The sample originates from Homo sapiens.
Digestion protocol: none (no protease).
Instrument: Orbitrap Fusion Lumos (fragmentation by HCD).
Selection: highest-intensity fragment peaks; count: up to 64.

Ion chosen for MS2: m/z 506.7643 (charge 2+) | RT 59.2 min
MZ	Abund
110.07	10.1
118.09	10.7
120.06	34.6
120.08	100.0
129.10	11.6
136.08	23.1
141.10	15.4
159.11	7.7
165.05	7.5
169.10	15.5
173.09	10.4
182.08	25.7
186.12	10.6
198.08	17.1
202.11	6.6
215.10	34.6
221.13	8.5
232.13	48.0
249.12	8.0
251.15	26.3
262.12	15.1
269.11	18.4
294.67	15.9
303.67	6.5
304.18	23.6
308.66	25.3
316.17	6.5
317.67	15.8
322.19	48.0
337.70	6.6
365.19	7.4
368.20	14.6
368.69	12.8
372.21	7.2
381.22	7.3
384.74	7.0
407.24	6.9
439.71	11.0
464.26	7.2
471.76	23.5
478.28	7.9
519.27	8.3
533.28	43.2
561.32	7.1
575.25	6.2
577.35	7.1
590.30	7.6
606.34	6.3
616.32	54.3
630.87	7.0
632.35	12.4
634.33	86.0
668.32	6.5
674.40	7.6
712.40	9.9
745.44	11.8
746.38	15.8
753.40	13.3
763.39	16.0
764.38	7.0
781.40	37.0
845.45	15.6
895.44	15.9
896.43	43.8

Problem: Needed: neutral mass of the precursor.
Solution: Mass (neutral) 1011.514 Da, computed as (m/z − 1.00728) × 2.

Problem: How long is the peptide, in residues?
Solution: 9 residues in total.

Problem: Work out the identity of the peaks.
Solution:
- y1, 118.09
- y2, 232.13
- b2, 251.15
- b3, 322.19
- b5, 533.28
- b6, 634.33
- b6^2, 317.67
- b7, 781.40
- b8, 895.44
- y2-NH3, 215.10
- b3-H2O, 304.18
- b6-H2O, 616.32
- b6-H2O^2, 308.66
- b7-H2O, 763.39
- b8-NH3^2, 439.71
- a6, 606.34
- a7, 753.40
- internal TF-CO, 221.13
- internal TF, 249.12
- internal FN, 262.12
- immonium H, 110.07
- immonium F, 120.08

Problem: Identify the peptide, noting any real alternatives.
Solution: HLAPNTFNV
ID confidence: 99%
Probable second peptide in the scan: APVGGHILSY [z=2] - b2 169.10, y1 182.08, y2 269.11, b6 519.27, b7 632.35, b8 745.44, y7 746.38, y8 845.45